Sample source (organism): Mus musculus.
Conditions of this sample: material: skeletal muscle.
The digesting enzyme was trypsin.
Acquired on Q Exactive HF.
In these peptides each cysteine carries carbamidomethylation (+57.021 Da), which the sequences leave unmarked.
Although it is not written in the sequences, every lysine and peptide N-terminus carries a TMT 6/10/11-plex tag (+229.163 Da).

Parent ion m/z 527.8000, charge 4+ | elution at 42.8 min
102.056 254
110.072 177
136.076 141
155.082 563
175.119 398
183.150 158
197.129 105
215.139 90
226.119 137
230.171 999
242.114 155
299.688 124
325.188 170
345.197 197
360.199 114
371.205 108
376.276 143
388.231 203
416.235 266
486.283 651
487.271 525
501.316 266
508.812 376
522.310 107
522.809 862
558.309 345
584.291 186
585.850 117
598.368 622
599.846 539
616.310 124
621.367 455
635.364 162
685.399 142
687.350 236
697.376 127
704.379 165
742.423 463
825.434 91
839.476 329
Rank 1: DAAAEKPGAPGSPLNVR (0.90)
Modified residues: only the fixed ones; Elemental formula: C86[13C]8H156N24[15N]2O28; Calculated mass: 2107.1791 Da; Precursor error: -3.9 ppm; Cleavages seen: 14 of 16; Taxon: Mus musculus
Fragment matches:
230.171  whole tag
522.809  b6 2+
598.368  y5
155.082  internal PG
599.846  b8 2+
487.271  b3
742.423  y7
175.119  y1
558.309  b4
839.476  y8
416.235  b2
501.316  y4
102.056  immonium E
687.350  b5
388.231  y3
345.197  b1
325.188  internal PLN
635.364  b9 2+
242.114  internal PGS
685.399  y6
226.119  internal PGA
299.688  y5 2+
371.205  y3-NH3